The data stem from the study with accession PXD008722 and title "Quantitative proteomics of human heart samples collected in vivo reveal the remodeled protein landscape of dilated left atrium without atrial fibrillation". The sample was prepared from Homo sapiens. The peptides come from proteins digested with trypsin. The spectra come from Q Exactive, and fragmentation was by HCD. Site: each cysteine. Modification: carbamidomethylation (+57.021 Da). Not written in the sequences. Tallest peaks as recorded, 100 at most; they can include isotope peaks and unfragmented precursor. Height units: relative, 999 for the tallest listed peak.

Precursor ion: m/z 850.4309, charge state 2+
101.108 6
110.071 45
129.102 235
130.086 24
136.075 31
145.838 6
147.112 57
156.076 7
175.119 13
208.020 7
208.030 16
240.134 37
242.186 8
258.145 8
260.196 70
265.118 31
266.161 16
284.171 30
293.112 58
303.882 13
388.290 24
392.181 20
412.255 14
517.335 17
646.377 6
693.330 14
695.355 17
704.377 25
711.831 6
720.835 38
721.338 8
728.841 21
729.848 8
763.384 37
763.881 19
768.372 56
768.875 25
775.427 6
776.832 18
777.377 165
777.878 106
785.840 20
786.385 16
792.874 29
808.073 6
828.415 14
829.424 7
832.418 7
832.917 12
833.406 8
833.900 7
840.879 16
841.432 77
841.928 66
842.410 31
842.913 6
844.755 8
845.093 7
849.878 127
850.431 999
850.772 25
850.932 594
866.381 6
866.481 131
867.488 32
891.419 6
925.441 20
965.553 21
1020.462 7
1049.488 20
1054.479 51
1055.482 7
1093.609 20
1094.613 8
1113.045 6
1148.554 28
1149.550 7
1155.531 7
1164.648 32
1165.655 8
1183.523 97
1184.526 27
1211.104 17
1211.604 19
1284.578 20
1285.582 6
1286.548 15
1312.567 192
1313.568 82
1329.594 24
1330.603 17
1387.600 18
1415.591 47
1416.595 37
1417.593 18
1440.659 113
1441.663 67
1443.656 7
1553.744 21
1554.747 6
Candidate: YEVFRTEEEEKIK, 99%
Theoretical neutral mass: 1698.8465 Da; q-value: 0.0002; Protein's organism: Homo sapiens; Measured neutral mass: 1698.847 Da; Residues the ladder does not order: Y1-E2, F4-R5, T6-E7
Annotation:
parent++ 850.43
parent++ M+1 850.93
y1-H2O 129.10
b10 1312.57
b12++ 777.38
b11 1440.66
b12++ M+1 777.88
b9 1183.52
b10 M+1 1313.57
parent-H2O++ 841.43
y2 260.20
b11 M+1 1441.66
parent-H2O++ M+1 841.93
b2 293.11
y1 147.11
b12-H2O++ 768.37
b8 1054.48
b11++ 720.84
internal EK-H2O 240.13
a2 265.12
imm Y 136.08
b9 M+1 1184.53
y11++ 704.38
b12-H2O++ M+1 768.88
y1-NH3 130.09
y3 388.29
b12 1553.74
b7 925.44
a10 1284.58
b3 392.18
b5 695.36
y4 517.34
internal EK 258.15
y2-H2O 242.19
b11++ M+1 721.34
a9 1155.53
b8 M+1 1055.48
b12 M+1 1554.75
y5 646.38
imm K 101.11
a10 M+1 1285.58
b11-H2O++ 711.83